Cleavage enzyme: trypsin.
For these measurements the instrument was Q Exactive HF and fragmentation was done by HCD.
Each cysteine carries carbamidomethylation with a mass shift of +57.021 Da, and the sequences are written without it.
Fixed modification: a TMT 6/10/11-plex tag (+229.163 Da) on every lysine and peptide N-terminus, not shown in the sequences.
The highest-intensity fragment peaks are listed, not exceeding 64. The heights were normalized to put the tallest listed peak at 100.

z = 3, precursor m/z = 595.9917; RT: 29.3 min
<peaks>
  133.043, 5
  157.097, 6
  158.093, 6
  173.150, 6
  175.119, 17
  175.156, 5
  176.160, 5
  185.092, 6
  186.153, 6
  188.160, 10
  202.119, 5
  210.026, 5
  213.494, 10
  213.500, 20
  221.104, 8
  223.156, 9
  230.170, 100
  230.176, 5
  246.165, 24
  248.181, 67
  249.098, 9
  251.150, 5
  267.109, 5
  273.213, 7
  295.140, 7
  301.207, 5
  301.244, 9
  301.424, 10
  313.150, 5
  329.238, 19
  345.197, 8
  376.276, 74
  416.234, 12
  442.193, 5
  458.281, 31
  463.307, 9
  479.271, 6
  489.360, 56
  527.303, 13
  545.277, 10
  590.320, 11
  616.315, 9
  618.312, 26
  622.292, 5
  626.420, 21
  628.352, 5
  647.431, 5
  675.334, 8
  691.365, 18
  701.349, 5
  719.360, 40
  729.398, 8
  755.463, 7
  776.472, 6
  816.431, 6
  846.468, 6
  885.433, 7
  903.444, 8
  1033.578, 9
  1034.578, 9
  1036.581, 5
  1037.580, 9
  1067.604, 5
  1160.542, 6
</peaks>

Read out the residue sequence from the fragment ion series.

Precursor: m/z 595.9917; charge: 3+; neutral mass: 1784.953 Da.

We read the y series from the C-terminus, starting from water plus a proton (19.018):
y1 376.276: +357.258 = K(+229.16)
y2 489.360: +113.084 = L/I
y3 626.420: +137.060 = H
y4 755.463: +129.043 = E
y? 1067.604: +312.141 = residues left unassigned
Going from the last y ion to the whole peptide (MH+): 718.36 = residues left unassigned

b ladder, starting at 1.007 for a proton, read from the N-terminus:
b1 329.238: +328.231 = V with the terminal +229.16
b2 458.281: +129.043 = E
b3 618.312: +160.031 = C(+57.02)
b4 719.360: +101.048 = T
b6 903.444: +184.084 = a gap that could be P + S
b8 1160.542: +257.098 = a gap that could be A + W, or C(+57.02) + P, or E + Q
Step from the last b ion to MH+ less water: 607.41 = residues left unassigned

Joining the ladders at b 903.444 and y 755.463: 128.06 = Q

From these steps alone: VECT<gap 184.084>QEHLK. Each L may be isoleucine.

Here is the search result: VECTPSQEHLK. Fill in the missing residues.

The gap of 184.084 is PS, calculated 184.085.
Peptide mass: 1784.950 Da (calculated).

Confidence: 0.99
Ions assigned: imm(C(cam)) = 133.043 | whole tag = 230.170 | int. PSQ-H2O = 295.140 | a1 = 301.244 | int. PSQ = 313.150 | b1 = 329.238 | y1 = 376.276 | int. PSQE = 442.193 | b2 = 458.281 | y2 = 489.360 | prec-NH3^3 = 590.320 | b3 = 618.312 | y3 = 626.420 | a4 = 691.365 | b4-H2O = 701.349 | b4 = 719.360 | y4 = 755.463 | b6-H2O = 885.433 | b6 = 903.444 | y7 = 1067.604 | b8 = 1160.542